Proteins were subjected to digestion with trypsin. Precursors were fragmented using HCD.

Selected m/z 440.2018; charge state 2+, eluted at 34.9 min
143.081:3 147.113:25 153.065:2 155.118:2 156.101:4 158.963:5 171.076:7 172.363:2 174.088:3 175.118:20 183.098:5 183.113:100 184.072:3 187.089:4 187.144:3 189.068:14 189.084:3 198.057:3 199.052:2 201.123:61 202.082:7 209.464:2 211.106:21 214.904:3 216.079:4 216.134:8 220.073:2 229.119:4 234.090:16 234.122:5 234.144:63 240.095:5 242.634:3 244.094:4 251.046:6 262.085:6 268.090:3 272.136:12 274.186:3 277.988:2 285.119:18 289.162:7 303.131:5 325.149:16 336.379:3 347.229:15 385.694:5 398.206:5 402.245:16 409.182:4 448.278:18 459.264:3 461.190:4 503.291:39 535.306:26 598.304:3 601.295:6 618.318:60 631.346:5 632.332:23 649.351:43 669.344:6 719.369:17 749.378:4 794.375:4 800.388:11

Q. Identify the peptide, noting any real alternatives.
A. {"C(cam)TDTLNR": 0.99}

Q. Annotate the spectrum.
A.
175.118: y1
234.090: a2
262.085: b2
272.136: y2-NH3
289.162: y2
402.245: y3
503.291: y4
601.295: y5-NH3
618.318: y5
719.369: y6
Probably mixed in: EVNSTISK, 2+, precursor 439.23. Ions: y1 147.113, b2 229.119, y2 234.144, y3 347.229, y4 448.278, y5 535.306, y6 649.351